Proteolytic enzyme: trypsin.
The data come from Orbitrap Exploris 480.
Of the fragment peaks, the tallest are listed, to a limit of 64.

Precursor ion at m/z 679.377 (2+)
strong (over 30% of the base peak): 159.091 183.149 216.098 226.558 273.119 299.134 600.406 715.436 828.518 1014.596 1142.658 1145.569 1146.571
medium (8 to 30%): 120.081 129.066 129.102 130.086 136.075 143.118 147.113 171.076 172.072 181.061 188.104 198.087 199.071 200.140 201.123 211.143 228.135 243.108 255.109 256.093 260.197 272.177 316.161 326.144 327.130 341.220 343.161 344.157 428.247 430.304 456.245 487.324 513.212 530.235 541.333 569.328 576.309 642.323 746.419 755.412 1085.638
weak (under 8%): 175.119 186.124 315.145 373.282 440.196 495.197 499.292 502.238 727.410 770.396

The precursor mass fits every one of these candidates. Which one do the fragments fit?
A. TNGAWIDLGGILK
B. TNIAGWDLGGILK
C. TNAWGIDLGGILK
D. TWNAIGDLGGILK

Pick A, TNGAWIDLGGILK. b and y ions matched in the spectrum: 15 for A, 9 for B, 11 for C and 7 for D.

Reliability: very strong, 99%
Annotation:
273.12	b3
1014.60	y9
828.52	y8
715.44	y7
216.10	b2
159.09	Imm-W
1142.66	y11
600.41	y6
487.32	y5
129.10	y1-H2O
260.20	y2
255.11	b3-H2O
129.07	GA internal
344.16	b4
327.13	b4-NH3
147.11	y1
316.16	a4
1085.64	y10
430.30	y4
326.14	b4-H2O
172.07	NG internal
228.14	LGG internal
343.16	DLGG internal
199.07	b2-NH3
243.11	NGA internal
188.10	a2
341.22	LGGI internal
198.09	b2-H2O
256.09	b3-NH3
513.21	b5-NH3
130.09	y1-NH3
530.24	b5
502.24	a5
499.29	y9-NH3²⁺
373.28	y3
315.15	GAW internal